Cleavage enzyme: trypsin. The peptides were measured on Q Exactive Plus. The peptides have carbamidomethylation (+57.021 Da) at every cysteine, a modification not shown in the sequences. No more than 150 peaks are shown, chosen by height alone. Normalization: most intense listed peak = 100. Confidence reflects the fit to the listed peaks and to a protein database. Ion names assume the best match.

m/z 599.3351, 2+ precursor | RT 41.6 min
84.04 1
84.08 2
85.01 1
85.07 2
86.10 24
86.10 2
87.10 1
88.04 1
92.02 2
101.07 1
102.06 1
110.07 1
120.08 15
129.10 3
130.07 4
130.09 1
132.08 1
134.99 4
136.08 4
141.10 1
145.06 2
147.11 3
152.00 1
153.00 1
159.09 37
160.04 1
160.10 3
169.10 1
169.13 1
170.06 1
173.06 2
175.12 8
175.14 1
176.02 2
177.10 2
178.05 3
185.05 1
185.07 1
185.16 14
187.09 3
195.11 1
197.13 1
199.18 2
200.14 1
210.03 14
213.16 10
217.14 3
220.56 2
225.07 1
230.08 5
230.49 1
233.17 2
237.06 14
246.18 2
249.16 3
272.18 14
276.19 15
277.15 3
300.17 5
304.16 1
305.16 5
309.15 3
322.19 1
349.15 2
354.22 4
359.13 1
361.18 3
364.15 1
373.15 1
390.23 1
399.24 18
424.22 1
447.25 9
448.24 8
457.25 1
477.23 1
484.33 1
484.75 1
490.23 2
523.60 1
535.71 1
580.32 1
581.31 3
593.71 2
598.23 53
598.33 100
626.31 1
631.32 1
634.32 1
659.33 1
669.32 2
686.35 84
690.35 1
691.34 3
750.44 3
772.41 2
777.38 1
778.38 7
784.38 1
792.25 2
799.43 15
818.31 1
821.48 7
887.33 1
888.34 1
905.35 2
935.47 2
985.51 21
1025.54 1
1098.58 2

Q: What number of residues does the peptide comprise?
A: Number of residues: 10.

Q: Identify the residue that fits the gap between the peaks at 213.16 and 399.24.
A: They sit 186.08 apart, and that matches tryptophan (W) (residue mass 186.08).

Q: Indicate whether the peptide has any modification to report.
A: No modifications to list.

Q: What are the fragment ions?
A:
175.12 → y1
304.16 → y2
361.18 → y3
490.23 → y4
686.35 → y6
799.43 → y7
985.51 → y8
1098.58 → y9
213.16 → b2
399.24 → b3
669.32 → y6-NH3
484.75 → y8-NH3^2
185.16 → a2
169.13 → int PV-CO
197.13 → int PV
272.18 → int LW-CO
300.17 → int LW
84.04 → imm(E-H2O)
86.10 → imm(L/I)
102.06 → imm(E)
159.09 → imm(W)
87.10 → imm(L/I) isotope
160.10 → imm(W) isotope

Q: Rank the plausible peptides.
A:
1. VLWIPVEGER [secure, 99%]

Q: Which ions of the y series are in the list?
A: y1, y2, y3, y4, y6, y7, y8 and y9.